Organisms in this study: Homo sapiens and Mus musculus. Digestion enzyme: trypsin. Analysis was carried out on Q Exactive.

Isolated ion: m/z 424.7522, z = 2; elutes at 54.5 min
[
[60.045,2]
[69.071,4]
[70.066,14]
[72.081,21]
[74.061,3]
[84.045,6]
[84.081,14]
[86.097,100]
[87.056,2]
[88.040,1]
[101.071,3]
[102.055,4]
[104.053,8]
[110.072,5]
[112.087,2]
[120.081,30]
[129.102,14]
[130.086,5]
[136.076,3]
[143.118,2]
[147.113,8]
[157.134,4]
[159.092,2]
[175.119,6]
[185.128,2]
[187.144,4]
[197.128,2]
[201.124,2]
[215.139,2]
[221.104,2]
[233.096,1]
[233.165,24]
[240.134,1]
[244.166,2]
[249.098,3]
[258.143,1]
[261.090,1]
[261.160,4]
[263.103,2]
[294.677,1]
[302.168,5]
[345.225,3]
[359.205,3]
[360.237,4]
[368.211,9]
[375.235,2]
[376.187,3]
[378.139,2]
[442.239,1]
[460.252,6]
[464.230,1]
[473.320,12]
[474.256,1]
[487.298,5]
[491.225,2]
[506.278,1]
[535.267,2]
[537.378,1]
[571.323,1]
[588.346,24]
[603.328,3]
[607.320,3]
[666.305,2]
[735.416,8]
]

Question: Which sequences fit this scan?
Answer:
* IFDLGRK 0.98

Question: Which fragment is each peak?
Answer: 84.081 = immonium K-NH3, 86.097 = immonium L/I, 88.040 = immonium D, 112.087 = immonium R-NH3, 120.081 = immonium F, 129.102 = y1-H2O, 130.086 = y1-NH3, 147.113 = y1, 233.165 = a2, 261.160 = b2, 263.103 = int FD, 294.677 = y5++, 359.205 = y6-H2O++, 360.237 = y3, 368.211 = y6++, 376.187 = b3, 442.239 = int DLGR, 473.320 = y4, 571.323 = y5-NH3, 588.346 = y5, 735.416 = y6

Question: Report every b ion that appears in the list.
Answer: b2 and b3.

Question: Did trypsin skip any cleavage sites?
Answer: Cleavage did not occur after R6; the total is 1.

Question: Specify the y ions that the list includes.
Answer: y1, y3, y4, y5 and y6.

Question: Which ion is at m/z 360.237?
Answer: The identity of the m/z 360.237 peak is y3: the last 3 residues (GRK), charge 1+.